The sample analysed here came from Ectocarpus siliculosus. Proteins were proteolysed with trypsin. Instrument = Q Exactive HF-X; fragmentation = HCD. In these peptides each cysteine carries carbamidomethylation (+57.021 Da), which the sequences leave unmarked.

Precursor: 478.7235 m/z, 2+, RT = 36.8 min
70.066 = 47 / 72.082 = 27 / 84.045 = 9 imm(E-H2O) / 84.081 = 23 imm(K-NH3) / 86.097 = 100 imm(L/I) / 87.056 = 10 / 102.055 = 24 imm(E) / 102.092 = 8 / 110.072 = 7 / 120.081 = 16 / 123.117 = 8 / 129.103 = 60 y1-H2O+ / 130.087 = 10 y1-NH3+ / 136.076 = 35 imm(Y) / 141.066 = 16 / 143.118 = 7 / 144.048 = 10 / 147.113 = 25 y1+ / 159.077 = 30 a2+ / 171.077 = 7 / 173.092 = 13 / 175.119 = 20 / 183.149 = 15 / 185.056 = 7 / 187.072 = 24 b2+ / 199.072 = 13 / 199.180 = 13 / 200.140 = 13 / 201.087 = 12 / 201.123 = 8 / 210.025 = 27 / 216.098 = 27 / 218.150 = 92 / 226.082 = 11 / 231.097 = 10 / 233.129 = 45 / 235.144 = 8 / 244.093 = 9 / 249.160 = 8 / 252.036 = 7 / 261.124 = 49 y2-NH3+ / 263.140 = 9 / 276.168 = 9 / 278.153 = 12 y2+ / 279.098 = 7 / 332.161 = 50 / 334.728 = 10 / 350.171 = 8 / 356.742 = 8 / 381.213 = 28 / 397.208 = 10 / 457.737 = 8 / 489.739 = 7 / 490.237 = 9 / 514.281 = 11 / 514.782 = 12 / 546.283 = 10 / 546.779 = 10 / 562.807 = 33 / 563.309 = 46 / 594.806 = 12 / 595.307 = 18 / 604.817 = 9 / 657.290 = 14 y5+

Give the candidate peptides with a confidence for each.
- GELSYEMK (confidence 95%)

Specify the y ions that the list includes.
y1, y2 and y5.

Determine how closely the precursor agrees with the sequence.
Theoretical m/z = 478.7233, thus error = +0.4 ppm.

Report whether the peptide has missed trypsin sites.
The peptide contains none.

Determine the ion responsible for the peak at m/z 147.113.
Peak m/z 147.113 -> y1+: the last residue (K), charge 1+.